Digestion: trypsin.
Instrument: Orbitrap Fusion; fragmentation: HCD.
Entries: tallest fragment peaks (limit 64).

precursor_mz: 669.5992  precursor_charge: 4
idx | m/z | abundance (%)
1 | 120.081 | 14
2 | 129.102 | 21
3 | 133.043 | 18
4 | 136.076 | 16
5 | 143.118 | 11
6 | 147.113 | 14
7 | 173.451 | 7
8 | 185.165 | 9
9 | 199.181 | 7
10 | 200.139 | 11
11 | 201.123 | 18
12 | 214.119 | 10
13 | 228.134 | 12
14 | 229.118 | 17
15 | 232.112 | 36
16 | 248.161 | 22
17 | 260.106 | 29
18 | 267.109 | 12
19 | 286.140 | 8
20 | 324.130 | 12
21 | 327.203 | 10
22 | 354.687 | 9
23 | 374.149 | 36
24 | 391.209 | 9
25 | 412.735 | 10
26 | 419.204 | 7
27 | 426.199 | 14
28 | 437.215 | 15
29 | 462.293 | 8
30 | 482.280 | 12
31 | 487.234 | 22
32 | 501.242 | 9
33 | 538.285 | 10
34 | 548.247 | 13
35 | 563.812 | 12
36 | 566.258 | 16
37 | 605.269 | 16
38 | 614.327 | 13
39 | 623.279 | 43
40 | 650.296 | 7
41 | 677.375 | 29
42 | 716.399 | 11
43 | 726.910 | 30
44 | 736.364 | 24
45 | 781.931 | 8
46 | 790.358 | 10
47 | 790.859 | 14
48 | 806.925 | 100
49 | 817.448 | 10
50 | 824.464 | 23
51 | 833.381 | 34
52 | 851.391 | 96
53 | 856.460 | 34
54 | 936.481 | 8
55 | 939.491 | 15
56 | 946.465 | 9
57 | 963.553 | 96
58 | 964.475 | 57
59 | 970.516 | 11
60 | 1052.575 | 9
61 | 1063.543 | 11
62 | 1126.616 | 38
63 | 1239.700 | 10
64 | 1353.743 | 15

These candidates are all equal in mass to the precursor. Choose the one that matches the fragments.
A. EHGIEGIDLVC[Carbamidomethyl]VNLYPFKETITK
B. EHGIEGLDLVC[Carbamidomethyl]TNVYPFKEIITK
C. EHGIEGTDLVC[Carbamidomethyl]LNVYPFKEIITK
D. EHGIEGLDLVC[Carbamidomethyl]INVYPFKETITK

Answer: A

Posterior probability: 99%
Peaks accounted for: 806.93 y13(2+), 851.39 b8, 963.55 y8, 964.48 b9, 623.28 b6, 1126.62 y9, 374.15 internal C[Carbamidomethyl]VN, 232.11 internal VC[Carbamidomethyl]-CO, 833.38 b8-H2O, 856.46 y14(2+), 726.91 y12(2+), 260.11 internal VC[Carbamidomethyl], 677.38 y11(2+), 736.36 b7, 487.23 internal C[Carbamidomethyl]VNL, 248.16 y2, 129.10 y1-H2O, 133.04 imm C(cam), 201.12 internal ID-CO, 229.12 internal ID, 136.08 imm Y, 566.26 b5, 605.27 b6-H2O, 437.22 b4, 1353.74 y11, 120.08 imm F, 426.20 b8(2+), 147.11 y1, 548.25 b5-H2O, 563.81 y9(2+), 482.28 y8(2+), 324.13 b3, 228.13 internal NL, 267.11 b2, 1063.54 b10, 970.52 y16(2+), 200.14 internal NL-CO, 716.40 internal PFKETI, 327.20 internal VNL, 1239.70 y10, 538.29 y13(3+), 214.12 internal VN, 946.47 b9-H2O, 286.14 internal GID, 936.48 a9, 462.29 y4, 419.20 b4-H2O